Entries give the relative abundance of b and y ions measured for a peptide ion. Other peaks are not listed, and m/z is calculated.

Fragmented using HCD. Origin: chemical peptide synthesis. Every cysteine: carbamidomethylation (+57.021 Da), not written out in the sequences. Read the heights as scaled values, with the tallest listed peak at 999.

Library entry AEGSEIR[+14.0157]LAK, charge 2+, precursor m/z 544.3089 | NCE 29
[147.113,140] [y1]  [201.087,440] [b2]  [218.150,50] [y2]  [258.108,90] [b3]  [331.234,20] [y3]  [345.140,20] [b4]  [379.196,20] [b7++]  [415.758,60] [y7++]
[435.738,20] [b8++]  [444.269,659] [y8++]  [471.256,20] [b9++]  [474.183,30] [b5]  [501.351,90] [y4]  [508.790,350] [y9++]  [614.435,190] [y5]  [743.477,160] [y6]
[757.384,40] [b7]  [830.509,130] [y7]  [870.468,110] [b8]  [887.531,999] [y8]  [941.505,190] [b9]  [1016.573,40] [y9]

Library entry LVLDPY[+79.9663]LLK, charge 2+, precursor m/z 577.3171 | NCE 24
[147.113,10] [y1]  [213.160,709] [b2]  [326.244,100] [b3]  [357.185,80] [y5++]  [441.271,100] [b4]  [471.241,190] [y7++]  [520.775,50] [y8++]  [713.363,500] [y5]
[828.390,450] [y6]  [941.474,999] [y7]  [1040.543,50] [y8]

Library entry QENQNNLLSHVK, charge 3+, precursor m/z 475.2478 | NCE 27
[147.113,90] [y1]  [235.640,50] [y4++]  [246.181,70] [y2]  [258.108,40] [b2]  [292.182,90] [y5++]  [348.724,40] [y6++]  [372.151,70] [b3]  [383.240,100] [y3]
[405.745,40] [y7++]  [462.767,60] [y8++]  [470.272,559] [y4]  [500.210,90] [b4]  [526.796,40] [y9++]  [583.356,999] [y5]  [583.817,100] [y10++]  [614.253,80] [b5]
[639.315,30] [b11++]  [648.339,30] [y11++]  [696.440,210] [y6]  [728.296,190] [b6]  [810.483,70] [y7]  [841.380,30] [b7]  [924.526,30] [y8]

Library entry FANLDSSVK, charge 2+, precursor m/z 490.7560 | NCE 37
[147.113,609] [y1]  [219.113,859] [b2]  [246.181,430] [y2]  [333.156,240] [b3]  [333.213,420] [y3]  [420.245,989] [y4]  [446.240,10] [b4]  [535.272,779] [y5]
[648.356,509] [y6]  [762.399,999] [y7]  [833.436,659] [y8]

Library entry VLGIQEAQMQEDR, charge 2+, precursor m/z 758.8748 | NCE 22
[270.181,333] [b3]  [383.265,333] [b4]  [652.799,333] [y11++]  [806.346,333] [y6]  [877.383,333] [y7]  [1006.426,333] [y8]  [1134.484,999] [y9]

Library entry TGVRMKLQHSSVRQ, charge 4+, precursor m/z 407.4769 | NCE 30
[147.076,120] [y1]  [159.076,50] [b2]  [288.659,20] [y5++]  [303.178,50] [y2]  [351.199,20] [b9+++]  [357.188,140] [y6++]  [380.210,10] [b10+++]  [402.246,110] [y3]
[414.246,20] [b4]  [421.217,20] [y7++]  [442.243,10] [b12+++]  [457.254,50] [y11+++]  [477.759,60] [y8++]  [489.278,270] [y4]  [490.277,240] [y12+++]  [494.277,50] [b13+++]
[509.284,999] [y13+++]  [526.295,100] [b9++]  [541.807,30] [y9++]  [545.286,20] [b5]  [576.310,400] [y5]  [673.381,30] [b6]  [713.369,160] [y6]  [841.427,20] [y7]